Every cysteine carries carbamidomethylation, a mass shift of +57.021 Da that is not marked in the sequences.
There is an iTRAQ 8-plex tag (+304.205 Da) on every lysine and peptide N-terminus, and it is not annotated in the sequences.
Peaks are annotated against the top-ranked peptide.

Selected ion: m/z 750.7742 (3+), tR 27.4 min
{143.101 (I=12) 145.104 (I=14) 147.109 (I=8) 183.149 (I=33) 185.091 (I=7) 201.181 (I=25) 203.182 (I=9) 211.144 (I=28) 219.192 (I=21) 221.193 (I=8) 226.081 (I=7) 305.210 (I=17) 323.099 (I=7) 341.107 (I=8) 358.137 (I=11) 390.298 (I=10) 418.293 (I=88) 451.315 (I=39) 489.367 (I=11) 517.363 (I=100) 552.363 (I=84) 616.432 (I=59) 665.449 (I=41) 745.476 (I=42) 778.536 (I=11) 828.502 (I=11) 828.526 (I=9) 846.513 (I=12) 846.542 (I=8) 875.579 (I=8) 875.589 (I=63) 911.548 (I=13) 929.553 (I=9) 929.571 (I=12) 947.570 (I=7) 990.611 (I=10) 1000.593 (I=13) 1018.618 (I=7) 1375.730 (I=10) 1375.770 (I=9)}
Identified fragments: 183.149 -> internal PL-CO, 211.144 -> internal PL, 305.210 -> cleaved tag, 358.137 -> internal NQD, 390.298 -> a1, 418.293 -> b1, 451.315 -> y1, 489.367 -> a2, 517.363 -> b2, 552.363 -> y2, 616.432 -> b3, 665.449 -> y3, 745.476 -> b4, 778.536 -> y4, 828.502 -> b5-H2O, 846.513 -> b5, 875.589 -> y5, 929.553 -> b6-H2O, 947.570 -> b6, 990.611 -> y6, 1000.593 -> b7-H2O, 1018.618 -> b7, 1375.730 -> b10
Sequence: LVVETTANQDPLITK [99%]
PTMs: only the fixed ones
Theoretical neutral mass: 2249.3092 Da
Precursor error: -3.8 ppm
Bond coverage: 13 of 14
Neutral mass: 2249.301 Da
Order taken from the database: N8-Q9

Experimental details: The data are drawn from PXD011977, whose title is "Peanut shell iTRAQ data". Taxon: Arachis hypogaea. Proteins were subjected to digestion with trypsin. The measurements were made on TripleTOF 5600.